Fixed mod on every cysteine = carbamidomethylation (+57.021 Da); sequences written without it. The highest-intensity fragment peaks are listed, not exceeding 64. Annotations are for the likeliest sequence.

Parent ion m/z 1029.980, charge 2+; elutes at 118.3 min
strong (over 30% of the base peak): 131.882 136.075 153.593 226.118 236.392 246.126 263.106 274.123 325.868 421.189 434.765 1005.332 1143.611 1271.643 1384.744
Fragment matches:
274.123  b2 +CL
421.189  b3 +F
246.126  a2
136.075  immonium Y
Top candidate: CLFGYTLDEWQQIEEK
Conf.: possible, 60%
Also possible: -

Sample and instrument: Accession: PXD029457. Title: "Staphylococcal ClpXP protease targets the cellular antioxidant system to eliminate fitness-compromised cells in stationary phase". The sample was taken from Staphylococcus aureus. The protease here was trypsin. Analysis was carried out on Orbitrap Fusion Lumos.